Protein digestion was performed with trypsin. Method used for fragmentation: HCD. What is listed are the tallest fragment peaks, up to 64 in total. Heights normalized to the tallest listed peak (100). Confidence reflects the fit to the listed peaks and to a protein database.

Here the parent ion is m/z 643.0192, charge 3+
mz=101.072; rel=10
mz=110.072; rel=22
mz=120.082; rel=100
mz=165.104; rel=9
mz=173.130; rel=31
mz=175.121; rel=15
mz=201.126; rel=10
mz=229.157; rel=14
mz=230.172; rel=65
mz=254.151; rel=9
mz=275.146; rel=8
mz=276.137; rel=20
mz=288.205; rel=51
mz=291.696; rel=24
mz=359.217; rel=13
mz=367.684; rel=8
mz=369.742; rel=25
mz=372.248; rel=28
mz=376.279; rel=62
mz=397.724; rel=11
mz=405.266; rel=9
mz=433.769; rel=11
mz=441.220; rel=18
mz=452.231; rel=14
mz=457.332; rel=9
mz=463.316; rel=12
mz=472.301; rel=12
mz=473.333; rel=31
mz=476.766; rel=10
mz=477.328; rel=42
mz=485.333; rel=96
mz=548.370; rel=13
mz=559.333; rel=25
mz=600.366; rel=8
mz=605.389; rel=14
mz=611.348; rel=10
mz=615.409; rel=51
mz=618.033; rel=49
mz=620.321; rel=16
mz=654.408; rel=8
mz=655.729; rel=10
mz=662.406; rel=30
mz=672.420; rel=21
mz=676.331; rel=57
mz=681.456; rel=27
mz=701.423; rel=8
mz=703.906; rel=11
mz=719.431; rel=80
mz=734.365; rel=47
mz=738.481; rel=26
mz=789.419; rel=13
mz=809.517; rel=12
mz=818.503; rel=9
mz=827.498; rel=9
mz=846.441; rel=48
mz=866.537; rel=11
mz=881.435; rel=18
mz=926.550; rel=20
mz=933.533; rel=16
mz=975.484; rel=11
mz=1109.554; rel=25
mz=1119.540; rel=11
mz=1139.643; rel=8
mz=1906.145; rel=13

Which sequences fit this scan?
#1 LHGGSPANFLDVGGGATK(+229.16) 0.99

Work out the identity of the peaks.
y(1) 376.279, y(2) 477.328, y(3) 548.370, y(4) 605.389, y(5) 662.406, y(6) 719.431, y(7) 818.503, y(8) 933.533, b(5) 452.231, b(6)++ 275.146, b(7) 620.321, b(8) 734.365, b(8)++ 367.684, b(9) 881.435, b(9)++ 441.220, b(11) 1109.554, y(6)-H2O 701.423, imm H 110.072, imm F 120.082, whole tag 230.172